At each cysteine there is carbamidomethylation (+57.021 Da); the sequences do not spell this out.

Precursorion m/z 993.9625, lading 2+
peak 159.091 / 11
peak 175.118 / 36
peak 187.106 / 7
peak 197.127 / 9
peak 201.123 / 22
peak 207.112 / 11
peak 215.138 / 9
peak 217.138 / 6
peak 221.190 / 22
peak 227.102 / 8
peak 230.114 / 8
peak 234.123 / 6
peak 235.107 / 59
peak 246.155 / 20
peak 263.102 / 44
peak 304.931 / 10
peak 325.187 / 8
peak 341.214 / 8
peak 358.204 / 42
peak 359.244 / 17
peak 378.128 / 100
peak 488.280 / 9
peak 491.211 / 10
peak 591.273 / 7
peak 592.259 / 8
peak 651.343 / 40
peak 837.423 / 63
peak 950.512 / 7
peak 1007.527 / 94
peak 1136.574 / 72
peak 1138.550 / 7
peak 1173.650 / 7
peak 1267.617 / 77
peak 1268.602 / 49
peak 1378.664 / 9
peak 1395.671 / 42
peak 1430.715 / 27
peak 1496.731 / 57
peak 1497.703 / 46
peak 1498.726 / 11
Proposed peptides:
- DFDLTQMEGIWYEIAR (probable)
Calculated monoisotopic mass: 1985.9193 Da
Cleavages seen: 14 of 15
Protein's organism: Dreissena polymorpha
Measured neutral mass: 1985.910 Da
Peak labels:
peak 159.091 / 11 imm(W)
peak 175.118 / 36 y1
peak 187.106 / 7 unknown
peak 197.127 / 9 LT-H2O internal
peak 201.123 / 22 unknown
peak 207.112 / 11 unknown
peak 215.138 / 9 LT internal
peak 217.138 / 6 unknown
peak 221.190 / 22 unknown
peak 227.102 / 8 unknown
peak 230.114 / 8 TQ internal
peak 234.123 / 6 unknown
peak 235.107 / 59 a2
peak 246.155 / 20 y2
peak 263.102 / 44 b2
peak 304.931 / 10 unknown
peak 325.187 / 8 unknown
peak 341.214 / 8 unknown
peak 358.204 / 42 unknown
peak 359.244 / 17 y3
peak 378.128 / 100 b3
peak 488.280 / 9 y4
peak 491.211 / 10 b4
peak 591.273 / 7 unknown
peak 592.259 / 8 b5
peak 651.343 / 40 y5
peak 837.423 / 63 y6
peak 950.512 / 7 y7
peak 1007.527 / 94 y8
peak 1136.574 / 72 y9
peak 1138.550 / 7 unknown
peak 1173.650 / 7 unknown
peak 1267.617 / 77 y10
peak 1268.602 / 49 unknown
peak 1378.664 / 9 unknown
peak 1395.671 / 42 y11
peak 1430.715 / 27 unknown
peak 1496.731 / 57 y12
peak 1497.703 / 46 unknown
peak 1498.726 / 11 unknown

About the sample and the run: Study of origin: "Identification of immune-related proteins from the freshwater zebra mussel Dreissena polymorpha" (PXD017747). Source organism: Dreissena polymorpha. The study looks for immune proteins of the zebra mussel Dreissena polymorpha by exposing pooled hemolymph ex vivo for 4 h to the protozoan Cryptosporidium parvum or to RNA poly I:C (a virus mimic), against unexposed controls. Hemocytes and plasma were analysed separately by label-free shotgun proteomics, with five replicates per condition and compartment. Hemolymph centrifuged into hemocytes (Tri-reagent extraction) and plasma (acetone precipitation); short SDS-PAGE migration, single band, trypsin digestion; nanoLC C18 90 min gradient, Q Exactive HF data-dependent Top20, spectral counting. Peptides were produced with trypsin as the protease. The mass spectrometer used for acquisition was Q Exactive HF.